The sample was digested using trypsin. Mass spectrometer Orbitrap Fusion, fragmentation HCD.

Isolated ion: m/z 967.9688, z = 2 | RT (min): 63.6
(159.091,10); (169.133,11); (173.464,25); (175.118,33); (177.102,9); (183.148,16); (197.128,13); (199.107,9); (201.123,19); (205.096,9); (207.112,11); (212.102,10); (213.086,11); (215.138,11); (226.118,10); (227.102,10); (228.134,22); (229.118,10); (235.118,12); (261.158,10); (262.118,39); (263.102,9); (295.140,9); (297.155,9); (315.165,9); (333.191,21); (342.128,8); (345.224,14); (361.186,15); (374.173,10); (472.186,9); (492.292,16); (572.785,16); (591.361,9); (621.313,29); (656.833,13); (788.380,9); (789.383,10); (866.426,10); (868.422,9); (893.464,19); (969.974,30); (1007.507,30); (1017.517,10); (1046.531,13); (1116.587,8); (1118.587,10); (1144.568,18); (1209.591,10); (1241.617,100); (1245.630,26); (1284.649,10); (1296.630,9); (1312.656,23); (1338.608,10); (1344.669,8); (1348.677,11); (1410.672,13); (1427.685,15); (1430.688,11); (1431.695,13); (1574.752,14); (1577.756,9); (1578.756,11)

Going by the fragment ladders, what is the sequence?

The precursor at m/z 967.9688 with charge 2+ has a neutral mass of 1933.923 Da.

The y series goes from the C-terminus, and its starting value is water plus a proton (19.018):
y1 175.118: +156.100 = R
y3 345.224: +170.106 = possibly A + V, or G + L/I
y4 492.292: +147.068 = F
y5 591.361: +99.069 = V
y 893.464: +302.103 = an unresolved gap
y 1007.507: +114.043 = N
y 1144.568: +137.061 = H
y 1241.617: +97.049 = P
y 1312.656: +71.039 = A
y 1427.685: +115.029 = D
y 1574.752: +147.067 = F
Remainder from the last y ion to MH+: 360.18 = an unresolved gap

The b series is read from the N-terminus and starts from a proton (1.007):
b2 205.096: +204.089 = possibly F + G
b3 262.118: +57.022 = G
b4 361.186: +99.068 = V

That gives <gap 204.089>GVFDAPHN<gap 302.103>VF<gap 170.106>R; these steps do not settle the rest.

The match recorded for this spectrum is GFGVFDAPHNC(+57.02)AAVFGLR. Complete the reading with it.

The gap of 204.089 is GF, calculated 204.090.
The gap of 302.103 is C(+57.02)AA, calculated 302.105.
The gap of 170.106 is GL, calculated 170.106.
Total: 1933.926 Da calculated, 1933.923 Da from the precursor.

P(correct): 0.99
Ion assignments: 175.118 = y1, 345.224 = y3, 492.292 = y4, 591.361 = y5, 893.464 = y8, 1007.507 = y9, 1144.568 = y10, 572.785 = y10(2+), 1241.617 = y11, 621.313 = y11(2+), 1312.656 = y12, 656.833 = y12(2+), 1427.685 = y13, 1574.752 = y14, 205.096 = b2, 262.118 = b3, 361.186 = b4, 177.102 = a2, 333.191 = a4, 235.118 = internal-PH, 263.102 = internal-FD